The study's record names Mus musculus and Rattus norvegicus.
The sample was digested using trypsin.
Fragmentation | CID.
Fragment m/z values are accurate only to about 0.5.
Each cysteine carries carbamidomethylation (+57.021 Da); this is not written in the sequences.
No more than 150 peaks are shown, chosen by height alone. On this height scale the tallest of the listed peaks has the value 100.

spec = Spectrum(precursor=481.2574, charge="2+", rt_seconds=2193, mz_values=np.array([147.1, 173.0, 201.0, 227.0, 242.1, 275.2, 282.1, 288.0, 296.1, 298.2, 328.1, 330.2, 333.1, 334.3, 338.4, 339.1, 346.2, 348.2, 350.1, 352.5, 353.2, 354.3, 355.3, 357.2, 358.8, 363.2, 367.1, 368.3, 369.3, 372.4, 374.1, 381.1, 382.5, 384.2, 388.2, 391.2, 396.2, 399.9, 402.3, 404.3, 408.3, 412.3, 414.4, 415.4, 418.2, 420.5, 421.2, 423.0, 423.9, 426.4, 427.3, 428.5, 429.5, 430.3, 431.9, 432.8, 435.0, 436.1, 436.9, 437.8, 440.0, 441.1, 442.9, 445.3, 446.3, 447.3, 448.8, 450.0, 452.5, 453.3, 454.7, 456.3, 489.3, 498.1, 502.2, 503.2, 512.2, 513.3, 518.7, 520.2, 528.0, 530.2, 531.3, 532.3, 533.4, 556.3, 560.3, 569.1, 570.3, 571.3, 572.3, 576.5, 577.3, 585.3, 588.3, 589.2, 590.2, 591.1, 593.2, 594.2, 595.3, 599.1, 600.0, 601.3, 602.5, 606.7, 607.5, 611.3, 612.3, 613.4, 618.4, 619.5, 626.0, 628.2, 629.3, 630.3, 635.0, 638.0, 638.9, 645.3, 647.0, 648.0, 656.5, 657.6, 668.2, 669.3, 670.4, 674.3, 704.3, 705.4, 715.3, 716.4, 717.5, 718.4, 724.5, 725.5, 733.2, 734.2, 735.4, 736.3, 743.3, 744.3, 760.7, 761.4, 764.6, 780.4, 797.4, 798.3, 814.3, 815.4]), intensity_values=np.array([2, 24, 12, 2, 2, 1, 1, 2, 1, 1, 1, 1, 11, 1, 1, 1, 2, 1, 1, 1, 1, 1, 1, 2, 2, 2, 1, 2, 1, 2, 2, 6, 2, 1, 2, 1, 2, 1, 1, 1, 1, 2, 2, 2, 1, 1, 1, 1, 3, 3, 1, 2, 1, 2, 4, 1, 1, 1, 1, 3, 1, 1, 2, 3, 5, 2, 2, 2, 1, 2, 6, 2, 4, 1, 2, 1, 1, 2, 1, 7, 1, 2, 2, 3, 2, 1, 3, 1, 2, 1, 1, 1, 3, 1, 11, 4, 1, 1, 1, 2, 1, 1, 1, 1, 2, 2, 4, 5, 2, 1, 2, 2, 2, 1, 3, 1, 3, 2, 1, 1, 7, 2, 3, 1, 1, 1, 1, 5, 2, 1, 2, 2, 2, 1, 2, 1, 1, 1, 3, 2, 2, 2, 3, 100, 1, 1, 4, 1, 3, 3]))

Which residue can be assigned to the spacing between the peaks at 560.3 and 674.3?
The difference is 114.0, which corresponds to asparagine (N), residue mass 114.0.

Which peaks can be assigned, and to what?
  147.1 y1
  173.0 a2
  201.0 b2
  333.1 y2
  381.1 y6^2+
  502.2 a5
  530.2 b5
  560.3 y4
  611.3 b6-H2O
  629.3 b6
  630.3 b6 M+1
  674.3 y5
  761.4 y6
  797.4 b7-H2O
  798.3 b7-H2O M+1
  815.4 b7

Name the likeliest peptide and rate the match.
#1 SISNQVWK (confident)

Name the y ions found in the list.
y1, y2, y4, y5 and y6.

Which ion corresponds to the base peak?
The ion y6 gives the peak at m/z 761.4; it corresponds to the last 6 residues (SNQVWK), charge 1+.